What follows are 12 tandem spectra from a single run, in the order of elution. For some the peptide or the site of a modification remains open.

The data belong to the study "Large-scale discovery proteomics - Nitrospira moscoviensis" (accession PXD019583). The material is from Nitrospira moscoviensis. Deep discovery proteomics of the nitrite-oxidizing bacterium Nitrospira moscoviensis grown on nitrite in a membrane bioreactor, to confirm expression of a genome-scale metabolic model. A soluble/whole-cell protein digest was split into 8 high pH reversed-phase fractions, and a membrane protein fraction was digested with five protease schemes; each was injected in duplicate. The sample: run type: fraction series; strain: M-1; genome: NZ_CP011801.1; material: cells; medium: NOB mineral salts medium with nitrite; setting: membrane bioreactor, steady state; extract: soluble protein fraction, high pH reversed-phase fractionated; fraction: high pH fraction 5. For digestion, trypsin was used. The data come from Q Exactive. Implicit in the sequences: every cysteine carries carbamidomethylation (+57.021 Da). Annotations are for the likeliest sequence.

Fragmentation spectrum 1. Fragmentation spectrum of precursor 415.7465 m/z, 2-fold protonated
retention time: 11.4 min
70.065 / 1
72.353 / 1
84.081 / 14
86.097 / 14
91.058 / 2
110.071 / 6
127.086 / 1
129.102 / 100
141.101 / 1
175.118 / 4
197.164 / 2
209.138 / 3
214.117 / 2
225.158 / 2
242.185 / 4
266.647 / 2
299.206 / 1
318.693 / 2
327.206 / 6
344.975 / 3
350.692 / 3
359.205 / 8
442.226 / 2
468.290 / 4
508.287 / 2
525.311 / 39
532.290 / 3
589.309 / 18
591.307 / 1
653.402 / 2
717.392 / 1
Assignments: 175.118 y1, 532.290 y4, 266.647 y4 2+, 589.309 y5, 359.205 y6 2+, 242.185 b2, 299.206 b3, 468.290 y4-CH4SO, 525.311 y5-CH4SO, 653.402 y6-CH4SO, 327.206 y6-CH4SO 2+, 350.692 y6-NH3 2+, 225.158 b2-NH3, 70.065 imm P, 84.081 imm K-NH3, 86.097 imm L/I
Candidate sequences: {"LKGPLM(+15.99)R": "secure"}
Modifications: oxidation on M6
Calculated mass: 829.4844 Da
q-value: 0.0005
Observed mass: 829.478 Da
Residues whose order the peaks leave open: P4-M6

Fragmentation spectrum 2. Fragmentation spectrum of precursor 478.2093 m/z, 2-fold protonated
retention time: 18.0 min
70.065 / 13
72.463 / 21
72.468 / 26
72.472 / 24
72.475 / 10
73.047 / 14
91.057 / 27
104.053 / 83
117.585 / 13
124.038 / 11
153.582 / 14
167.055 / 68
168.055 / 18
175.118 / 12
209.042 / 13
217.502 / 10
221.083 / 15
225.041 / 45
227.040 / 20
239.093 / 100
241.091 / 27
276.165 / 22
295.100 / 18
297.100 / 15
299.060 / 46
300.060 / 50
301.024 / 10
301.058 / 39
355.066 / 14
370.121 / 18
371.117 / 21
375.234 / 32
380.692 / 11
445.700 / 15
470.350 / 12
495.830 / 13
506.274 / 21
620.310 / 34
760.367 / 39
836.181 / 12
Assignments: 175.118 y1, 276.165 y2, 375.234 y3, 506.274 y4, 620.310 y5, 760.367 y7-CH4SO, 104.053 imm M
Candidate sequences: {"MGM(+15.99)NMVTR": "favoured", "M(+15.99)GMNMVTR": "outside chance"}
The peaks do not settle the modification site.
Observed mass: 954.404 Da

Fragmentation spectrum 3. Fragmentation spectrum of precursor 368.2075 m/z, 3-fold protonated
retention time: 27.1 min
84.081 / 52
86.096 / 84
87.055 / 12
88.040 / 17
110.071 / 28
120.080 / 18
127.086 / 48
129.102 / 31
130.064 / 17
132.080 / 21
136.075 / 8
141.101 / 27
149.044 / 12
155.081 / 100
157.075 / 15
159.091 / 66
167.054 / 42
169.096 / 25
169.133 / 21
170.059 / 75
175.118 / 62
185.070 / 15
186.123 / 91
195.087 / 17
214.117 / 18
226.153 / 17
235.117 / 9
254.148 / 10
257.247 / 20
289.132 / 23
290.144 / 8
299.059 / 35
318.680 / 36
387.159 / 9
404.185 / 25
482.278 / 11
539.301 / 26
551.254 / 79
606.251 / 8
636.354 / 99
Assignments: 175.118 y1, 482.278 y4, 539.301 y5, 636.354 y6, 318.680 y6 2+, 214.117 b2, 87.055 a1, 186.123 a2, 254.148 VGP internal, 86.096 imm L/I, 110.071 imm H
Candidate sequences: {"NVGPVPGIGHR": "secure"}
Modifications: none
Calculated mass: 1101.6043 Da
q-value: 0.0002
Observed mass: 1101.601 Da
Residues whose order the peaks leave open: N1-V2, G3-V5, I8-H10

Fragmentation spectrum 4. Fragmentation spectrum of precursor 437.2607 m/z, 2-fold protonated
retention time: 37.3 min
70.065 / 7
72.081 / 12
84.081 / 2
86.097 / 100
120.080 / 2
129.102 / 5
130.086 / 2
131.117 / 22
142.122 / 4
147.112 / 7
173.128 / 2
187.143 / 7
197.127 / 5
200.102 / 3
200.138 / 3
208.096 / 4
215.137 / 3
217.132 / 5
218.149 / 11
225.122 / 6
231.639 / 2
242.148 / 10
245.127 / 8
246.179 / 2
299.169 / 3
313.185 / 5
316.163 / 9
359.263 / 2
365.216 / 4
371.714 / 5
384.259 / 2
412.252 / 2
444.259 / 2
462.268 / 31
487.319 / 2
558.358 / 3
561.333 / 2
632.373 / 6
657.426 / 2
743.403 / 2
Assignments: 147.112 y1, 218.149 y2, 365.216 y3, 462.268 y4, 231.639 y4 2+, 561.333 y5, 632.373 y6, 242.148 b2, 313.185 b3, 412.252 b4, 129.102 y1-H2O, 130.086 y1-NH3, 200.138 y2-H2O, 444.259 y4-H2O, 743.403 y7-NH3, 225.122 b2-NH3, 384.259 a4, 197.127 VP internal, 200.102 QA internal, 217.132 PF-CO internal, 245.127 PF internal, 299.169 QAV internal, 316.163 PFA internal, 70.065 imm P, 72.081 imm V, 84.081 imm K-NH3, 86.097 imm L/I, 120.080 imm F
Candidate sequences: {"LQAVPFAK": "secure"}
Modifications: none
Calculated mass: 872.5120 Da
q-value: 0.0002
Observed mass: 872.507 Da
Residues whose order the peaks leave open: L1-Q2

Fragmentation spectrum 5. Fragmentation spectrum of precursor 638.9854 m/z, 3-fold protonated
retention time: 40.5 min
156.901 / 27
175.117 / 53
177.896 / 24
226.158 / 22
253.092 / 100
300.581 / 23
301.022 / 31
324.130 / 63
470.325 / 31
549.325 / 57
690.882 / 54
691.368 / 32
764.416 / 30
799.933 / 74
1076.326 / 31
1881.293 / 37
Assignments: 175.117 y1, 253.092 b2, 324.130 b3
Candidate sequences: {"DHAFPADARPTTVM(+15.99)TIR": "uncertain"}
Observed mass: 1913.934 Da

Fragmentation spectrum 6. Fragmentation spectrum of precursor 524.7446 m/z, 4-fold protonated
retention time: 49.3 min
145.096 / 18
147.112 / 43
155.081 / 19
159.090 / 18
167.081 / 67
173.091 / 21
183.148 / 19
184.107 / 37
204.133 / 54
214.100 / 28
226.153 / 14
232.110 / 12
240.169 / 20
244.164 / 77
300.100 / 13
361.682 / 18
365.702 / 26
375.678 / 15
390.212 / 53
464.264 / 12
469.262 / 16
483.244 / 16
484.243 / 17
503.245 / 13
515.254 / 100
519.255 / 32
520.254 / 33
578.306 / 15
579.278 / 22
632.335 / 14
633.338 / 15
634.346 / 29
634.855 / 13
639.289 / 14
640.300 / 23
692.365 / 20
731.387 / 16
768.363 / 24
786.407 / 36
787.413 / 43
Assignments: 147.112 y1, 464.264 y8 2+, 578.306 y10 2+, 634.855 y11 2+, 469.262 y12 3+, 300.100 b3, 520.254 precursor-H2O 4+
Candidate sequences: {"(-17.03)-QGMM(+15.99)DEHIEVGHRFPSVK": "favoured", "(-17.03)-QGM(+15.99)MDEHIEVGHRFPSVK": "outside chance"}
The peaks do not settle the modification site.
Observed mass: 2094.949 Da
Likely interfering peptide: QMGPIEWGK (2+, m/z 523.26): 204.133 y2, 390.212 y3, 519.255 y4, 632.335 y5, 786.407 y7

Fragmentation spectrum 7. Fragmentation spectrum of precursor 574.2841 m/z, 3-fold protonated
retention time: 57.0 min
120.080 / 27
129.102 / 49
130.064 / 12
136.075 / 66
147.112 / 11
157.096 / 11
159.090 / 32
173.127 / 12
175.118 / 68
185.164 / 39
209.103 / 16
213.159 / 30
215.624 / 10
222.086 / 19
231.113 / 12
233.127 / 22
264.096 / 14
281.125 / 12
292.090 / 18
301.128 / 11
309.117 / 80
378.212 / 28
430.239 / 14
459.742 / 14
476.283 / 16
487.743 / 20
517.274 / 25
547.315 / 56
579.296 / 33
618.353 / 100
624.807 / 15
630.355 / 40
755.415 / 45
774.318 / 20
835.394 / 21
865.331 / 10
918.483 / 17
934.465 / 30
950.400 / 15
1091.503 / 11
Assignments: 175.118 y1, 430.239 y4, 215.624 y4 2+, 517.274 y5, 630.355 y6, 865.331 b8, 1091.503 b10, 120.080 imm F
Candidate sequences: {"GRFDGDGCLLLSPASR": "probable"}
Modifications: only the fixed ones
Calculated mass: 1719.8363 Da
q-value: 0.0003
Observed mass: 1719.830 Da
Residues whose order the peaks leave open: G1-C8, P13-S15

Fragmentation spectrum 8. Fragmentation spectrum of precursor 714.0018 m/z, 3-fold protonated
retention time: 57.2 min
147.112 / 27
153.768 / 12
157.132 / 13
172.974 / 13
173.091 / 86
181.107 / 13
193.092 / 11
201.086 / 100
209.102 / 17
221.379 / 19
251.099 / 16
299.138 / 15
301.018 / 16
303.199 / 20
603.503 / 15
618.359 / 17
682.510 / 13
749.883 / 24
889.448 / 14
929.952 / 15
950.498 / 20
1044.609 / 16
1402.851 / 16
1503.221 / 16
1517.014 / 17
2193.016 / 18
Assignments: 147.112 y1, 303.199 y3, 950.498 y9, 201.086 b2, 173.091 a2, 181.107 AH-CO internal, 209.102 AH internal
Candidate sequences: {"AEVDYGFAEAHTTM(+15.99)GQIGVK": "uncertain"}
Observed mass: 2138.984 Da

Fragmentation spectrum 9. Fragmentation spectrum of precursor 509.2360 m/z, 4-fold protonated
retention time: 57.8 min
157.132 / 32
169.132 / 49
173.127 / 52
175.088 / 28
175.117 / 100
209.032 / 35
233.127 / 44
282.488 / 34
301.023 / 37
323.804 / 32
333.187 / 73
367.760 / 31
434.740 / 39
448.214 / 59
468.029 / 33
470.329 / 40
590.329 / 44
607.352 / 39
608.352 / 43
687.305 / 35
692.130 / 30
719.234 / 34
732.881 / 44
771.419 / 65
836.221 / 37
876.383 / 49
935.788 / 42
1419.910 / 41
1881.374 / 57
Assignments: 175.117 y1, 333.187 y3, 448.214 y4, 876.383 y8, 687.305 y6-H2O
Candidate sequences: {"EFLHSSSALWGNEQDSAR": "uncertain"}
Observed mass: 2032.915 Da

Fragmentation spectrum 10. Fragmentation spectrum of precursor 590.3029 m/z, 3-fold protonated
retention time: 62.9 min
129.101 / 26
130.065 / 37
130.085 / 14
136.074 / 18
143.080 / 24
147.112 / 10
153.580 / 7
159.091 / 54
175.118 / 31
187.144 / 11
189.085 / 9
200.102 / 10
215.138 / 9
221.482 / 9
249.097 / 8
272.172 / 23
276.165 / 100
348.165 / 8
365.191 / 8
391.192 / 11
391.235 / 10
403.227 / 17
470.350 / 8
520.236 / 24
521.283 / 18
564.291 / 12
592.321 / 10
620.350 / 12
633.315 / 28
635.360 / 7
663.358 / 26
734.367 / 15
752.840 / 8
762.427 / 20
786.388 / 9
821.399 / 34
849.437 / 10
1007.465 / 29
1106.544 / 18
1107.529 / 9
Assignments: 175.118 y1, 276.165 y2, 391.192 y3, 520.236 y4, 633.315 y5, 734.367 y6, 821.399 y7, 1007.465 y8, 1106.544 y9, 849.437 y15 2+, 143.080 b2, 200.102 b3, 564.291 b6, 663.358 b7, 762.427 b8, 635.360 a7, 187.144 TL-CO internal, 189.085 ST internal, 215.138 TL internal, 365.191 VQH internal, 159.091 imm W
Candidate sequences: {"AAGVQHVVWSTLEDTR": "secure"}
Modifications: none
Calculated mass: 1767.8904 Da
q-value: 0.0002
Observed mass: 1767.887 Da
Residues whose order the peaks leave open: V4-H6

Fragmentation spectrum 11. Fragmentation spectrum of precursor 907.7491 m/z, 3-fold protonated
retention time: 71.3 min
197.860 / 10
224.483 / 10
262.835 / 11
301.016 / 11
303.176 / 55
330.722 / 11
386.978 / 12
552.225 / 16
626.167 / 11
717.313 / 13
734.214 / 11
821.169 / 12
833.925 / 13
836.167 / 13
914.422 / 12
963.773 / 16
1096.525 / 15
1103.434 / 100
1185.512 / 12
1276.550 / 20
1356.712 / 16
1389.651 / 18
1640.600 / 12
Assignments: 303.176 y2, 717.313 y6, 1103.434 y9, 552.225 y9 2+
Candidate sequences: {"VTTVGRDPGSWSLYVPCESPDDQR": "uncertain"}
Observed mass: 2720.225 Da

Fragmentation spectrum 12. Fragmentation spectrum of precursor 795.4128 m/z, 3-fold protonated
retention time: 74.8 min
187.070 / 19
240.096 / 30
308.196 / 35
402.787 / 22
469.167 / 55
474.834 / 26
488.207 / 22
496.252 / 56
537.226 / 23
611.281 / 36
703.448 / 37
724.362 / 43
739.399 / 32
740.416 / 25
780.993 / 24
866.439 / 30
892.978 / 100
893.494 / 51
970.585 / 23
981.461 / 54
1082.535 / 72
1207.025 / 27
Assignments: 1082.535 y10, 739.399 y14 2+, 892.978 y17 2+, 187.070 b2, 469.167 b5-H2O, 308.196 IPP internal
Candidate sequences: {"EGENGIPPLPGLKPPLPDDEATK": "uncertain"}
Observed mass: 2383.217 Da